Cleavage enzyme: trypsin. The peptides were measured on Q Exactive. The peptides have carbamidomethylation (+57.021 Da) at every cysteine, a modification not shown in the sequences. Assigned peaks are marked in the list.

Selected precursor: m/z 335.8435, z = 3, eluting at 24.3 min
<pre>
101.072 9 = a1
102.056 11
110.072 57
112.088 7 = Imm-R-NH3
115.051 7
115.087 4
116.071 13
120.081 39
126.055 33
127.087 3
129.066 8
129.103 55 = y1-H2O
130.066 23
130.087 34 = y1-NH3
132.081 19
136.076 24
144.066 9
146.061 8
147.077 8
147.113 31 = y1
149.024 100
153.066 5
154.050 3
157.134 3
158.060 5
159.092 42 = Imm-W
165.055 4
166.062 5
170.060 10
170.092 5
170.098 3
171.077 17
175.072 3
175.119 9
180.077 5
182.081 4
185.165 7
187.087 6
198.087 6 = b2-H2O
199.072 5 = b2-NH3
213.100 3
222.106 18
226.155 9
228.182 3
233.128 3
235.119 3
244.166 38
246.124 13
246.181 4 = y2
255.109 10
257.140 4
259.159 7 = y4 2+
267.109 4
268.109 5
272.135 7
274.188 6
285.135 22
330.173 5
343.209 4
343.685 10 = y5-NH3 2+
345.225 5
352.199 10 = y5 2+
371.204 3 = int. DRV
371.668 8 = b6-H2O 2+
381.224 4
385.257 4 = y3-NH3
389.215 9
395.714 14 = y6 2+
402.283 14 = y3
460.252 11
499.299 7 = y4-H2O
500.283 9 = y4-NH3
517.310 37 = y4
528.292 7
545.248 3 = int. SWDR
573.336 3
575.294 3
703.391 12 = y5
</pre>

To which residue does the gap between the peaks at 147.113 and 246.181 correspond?
It works out to 99.068, which fits valine (V) (residue mass 99.068).

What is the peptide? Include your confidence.
  QSSWDRVK	firm

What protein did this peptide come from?
Apolipoprotein A-I (APOA1, P15497, Bos taurus), residues 28 to 35 (other genes whose proteins hold it: 1).